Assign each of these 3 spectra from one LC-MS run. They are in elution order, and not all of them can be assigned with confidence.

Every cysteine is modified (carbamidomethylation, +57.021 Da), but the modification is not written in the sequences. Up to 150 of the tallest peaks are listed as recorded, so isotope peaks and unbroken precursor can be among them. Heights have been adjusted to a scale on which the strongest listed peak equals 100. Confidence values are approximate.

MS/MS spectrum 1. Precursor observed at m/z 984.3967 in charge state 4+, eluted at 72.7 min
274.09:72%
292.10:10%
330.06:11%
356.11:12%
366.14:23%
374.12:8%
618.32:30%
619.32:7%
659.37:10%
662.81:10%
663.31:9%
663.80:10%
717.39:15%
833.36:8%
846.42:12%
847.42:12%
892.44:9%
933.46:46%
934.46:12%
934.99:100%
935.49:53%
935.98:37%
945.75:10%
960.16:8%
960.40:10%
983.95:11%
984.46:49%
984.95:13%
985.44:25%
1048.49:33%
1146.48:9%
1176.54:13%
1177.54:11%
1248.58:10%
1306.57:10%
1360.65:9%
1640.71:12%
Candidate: GLS[Phospho]QEEEDNHSDEDRASEPKS[Phospho]QEQDSEVNELSR via the M+1 peak
Conf.: 10%
Next best: GLS[Phospho]QEEEDNHSDEDRAS[Phospho]EPKSQEQDSEVNELSR via the M+1 peak (confidence 10%); GLSQEEEDNHS[Phospho]DEDRASEPKS[Phospho]QEQDSEVNELSR via the M+1 peak (confidence 10%); GLS[Phospho]QEEEDNHS[Phospho]DEDRASEPKSQEQDSEVNELSR via the M+1 peak (confidence 10%)
Too few site-determining ions to place the modification firmly.
Fragment annotation (best match): 933.46 = y8; 1048.49 = y9; 618.32 = y5; 717.39 = y6; 1176.54 = y10; 934.46 = y8 isotope; 846.42 = y7; 356.11 = int EED-H2O; 1177.54 = y10 isotope; 374.12 = int EED; 619.32 = y5 isotope

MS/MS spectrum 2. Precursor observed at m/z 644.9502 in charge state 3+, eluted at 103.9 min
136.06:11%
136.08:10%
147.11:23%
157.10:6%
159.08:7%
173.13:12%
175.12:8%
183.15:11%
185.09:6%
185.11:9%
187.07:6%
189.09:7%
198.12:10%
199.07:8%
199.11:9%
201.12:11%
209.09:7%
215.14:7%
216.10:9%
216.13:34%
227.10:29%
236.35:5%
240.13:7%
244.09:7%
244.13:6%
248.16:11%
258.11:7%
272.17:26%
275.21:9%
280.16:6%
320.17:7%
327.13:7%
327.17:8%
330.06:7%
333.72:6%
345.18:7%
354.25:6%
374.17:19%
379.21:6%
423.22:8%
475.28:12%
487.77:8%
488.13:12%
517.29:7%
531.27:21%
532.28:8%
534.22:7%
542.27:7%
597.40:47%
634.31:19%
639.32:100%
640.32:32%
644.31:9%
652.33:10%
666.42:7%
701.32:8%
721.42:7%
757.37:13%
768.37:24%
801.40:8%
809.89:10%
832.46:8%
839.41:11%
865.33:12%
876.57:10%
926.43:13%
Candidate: TSSS[Phospho]PPIDAASAEPYGFR
Conf.: 70%
Next best: TSS[Phospho]SPPIDAASAEPYGFR (confidence 25%)
Too few site-determining ions to place the modification firmly.
Fragment annotation (best match): 639.32 = y5; 640.32 = y5 isotope; 768.37 = y6; 926.43 = y8; 865.33 = b8; 839.41 = y7; 652.33 = b7-H3PO4; 136.08 = immonium Y; 175.12 = y1; 423.22 = int PPID; 542.27 = y4; 258.11 = b3-H2O; 189.09 = b2; 320.17 = y5^2+; 379.21 = y3

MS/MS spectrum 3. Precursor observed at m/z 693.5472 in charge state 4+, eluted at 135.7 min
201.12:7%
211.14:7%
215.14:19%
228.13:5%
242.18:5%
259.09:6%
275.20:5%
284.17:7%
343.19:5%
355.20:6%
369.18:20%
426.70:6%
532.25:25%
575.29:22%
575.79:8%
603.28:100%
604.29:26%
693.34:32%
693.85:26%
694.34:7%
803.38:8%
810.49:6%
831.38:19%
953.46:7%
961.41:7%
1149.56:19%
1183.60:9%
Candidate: RPDYAPMES[Phospho]SDEEDEEFQFIKK via the M+1 peak
Conf.: 50%
Next best: RPDYAPMESS[Phospho]DEEDEEFQFIKK via the M+1 peak (confidence 40%)
Too few site-determining ions to place the modification firmly.
Fragment annotation (best match): 603.28 = b5; 604.29 = b5 isotope; 532.25 = b4; 575.29 = a5; 369.18 = b3; 831.38 = b7; 1183.60 = y9; 803.38 = a7; 810.49 = y6; 259.09 = int EE; 275.20 = y2; 242.18 = int IK

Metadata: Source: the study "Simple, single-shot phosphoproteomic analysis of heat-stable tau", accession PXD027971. The study's record names Macaca mulatta and Rattus norvegicus. The study develops an antibody-free, single-shot LC-MS/MS method to profile phosphorylation across the whole heat-stable tau protein, first in young versus aged rat frontal cortex and then in rhesus macaque prefrontal cortex. Macaques of different ages, young (<18 years) and aged (>18 years), including an aged animal with known low tau phosphorylation, were analysed. Each sample was run as total lysate and after TiO2 phosphopeptide enrichment, using either DTT or TCEP reduction. Recorded for this sample: material: dorsolateral prefrontal cortex; time: 19.5 years of age; age group: aged, low tau phosphorylation; extract: heat-stable fraction, TiO2 phosphopeptide enrichment. Enzyme: trypsin. Measured on Q Exactive.